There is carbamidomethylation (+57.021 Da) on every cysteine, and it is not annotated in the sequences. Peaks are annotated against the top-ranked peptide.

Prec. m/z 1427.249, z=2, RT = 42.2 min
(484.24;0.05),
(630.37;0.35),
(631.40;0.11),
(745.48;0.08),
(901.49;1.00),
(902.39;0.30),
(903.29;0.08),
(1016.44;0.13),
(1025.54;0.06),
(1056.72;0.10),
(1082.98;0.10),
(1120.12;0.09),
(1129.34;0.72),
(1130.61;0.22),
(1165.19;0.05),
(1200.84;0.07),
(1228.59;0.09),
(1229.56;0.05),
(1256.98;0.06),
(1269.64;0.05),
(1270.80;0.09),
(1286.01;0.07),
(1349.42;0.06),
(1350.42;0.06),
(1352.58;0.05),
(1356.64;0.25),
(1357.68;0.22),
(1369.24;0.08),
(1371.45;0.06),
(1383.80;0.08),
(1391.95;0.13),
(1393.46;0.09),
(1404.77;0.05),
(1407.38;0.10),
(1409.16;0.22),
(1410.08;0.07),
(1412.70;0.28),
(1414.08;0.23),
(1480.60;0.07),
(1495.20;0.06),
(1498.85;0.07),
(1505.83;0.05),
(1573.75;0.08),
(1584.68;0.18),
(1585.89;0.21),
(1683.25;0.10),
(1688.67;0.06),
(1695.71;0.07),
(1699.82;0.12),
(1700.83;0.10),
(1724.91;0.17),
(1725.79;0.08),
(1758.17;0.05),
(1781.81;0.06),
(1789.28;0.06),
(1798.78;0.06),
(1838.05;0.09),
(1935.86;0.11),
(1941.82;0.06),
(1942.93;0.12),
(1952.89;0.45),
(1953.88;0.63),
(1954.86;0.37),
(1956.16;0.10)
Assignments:
901.49 y8
1129.34 y10 or y20(2+)
1953.88 b18 M+1
1952.89 b18
630.37 y5
902.39 y8 M+1
1356.64 y12
1357.68 y12 M+1
1584.68 y14
1724.91 b16
1016.44 y9
1391.95 y25(2+)
1699.82 y15
1935.86 b18-NH3
631.40 y5 M+1
1700.83 y15 M+1
1228.59 y11
1120.12 y20-H2O(2+)
1838.05 b17
1725.79 b16 M+1
745.48 y6
1480.60 b14-NH3
1941.82 y17
1025.54 b10
1269.64 b12
1229.56 y11 M+1
Candidate: ALNALNSEVLEDLDKVIDGVDLDNIR
Match confidence: 0.90
Could also be: n/a
Modified residues: none
Formula: C122H205N33O45
Theoretical neutral mass: 2852.4767 Da
Bond coverage: 12 of 25
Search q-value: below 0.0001
From protein: short-chain-enoyl-CoA hydratase (B2M23_01190, A0AAC9QRI4)
Precursor neutral mass: 2852.483 Da

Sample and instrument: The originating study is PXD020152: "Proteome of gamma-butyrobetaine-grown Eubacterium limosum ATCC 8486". Source species: Eubacterium limosum. Recorded for this sample: strain: ATCC 8486; genome: CP019962.1; material: cells; treatment: gamma-butyrobetaine as growth substrate; dose: 50 mM; medium: defined anaerobic low salt medium. enzyme=trypsin. The mass spectrometer was Orbitrap Fusion. Fragment masses are of low resolution, good to about 0.5 m/z.